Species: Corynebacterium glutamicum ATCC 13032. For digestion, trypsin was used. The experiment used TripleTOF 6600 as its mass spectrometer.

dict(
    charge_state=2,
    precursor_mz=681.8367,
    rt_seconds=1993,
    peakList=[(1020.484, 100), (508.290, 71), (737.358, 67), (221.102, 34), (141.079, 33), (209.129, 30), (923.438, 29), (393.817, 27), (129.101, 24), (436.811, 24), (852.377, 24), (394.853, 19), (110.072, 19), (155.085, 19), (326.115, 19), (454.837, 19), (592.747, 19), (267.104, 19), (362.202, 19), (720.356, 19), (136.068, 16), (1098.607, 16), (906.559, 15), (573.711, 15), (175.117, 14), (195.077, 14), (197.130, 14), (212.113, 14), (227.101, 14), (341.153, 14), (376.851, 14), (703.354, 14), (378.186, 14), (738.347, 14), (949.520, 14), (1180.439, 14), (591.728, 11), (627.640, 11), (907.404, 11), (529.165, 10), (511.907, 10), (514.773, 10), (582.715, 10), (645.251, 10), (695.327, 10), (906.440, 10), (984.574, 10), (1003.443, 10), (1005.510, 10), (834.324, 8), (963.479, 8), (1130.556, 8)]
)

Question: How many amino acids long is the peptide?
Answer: Its length is 13 residues.

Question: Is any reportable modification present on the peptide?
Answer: No, nothing to report.

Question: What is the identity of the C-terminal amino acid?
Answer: Arginine, written R.

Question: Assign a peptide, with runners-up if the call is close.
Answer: LTQPADGGDGYLR
Est. probability: 99%
Could also be: none found

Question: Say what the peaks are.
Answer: 175.117: y1; 197.130: b2-H2O; 508.290: y4; 737.358: y7; 852.377: y8; 923.438: y9; 1003.443: y10-NH3; 1020.484: y10

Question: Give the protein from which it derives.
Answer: tRNA-specific 2-thiouridylase MnmA (mnmA, Q8NR24), residues 130 to 142.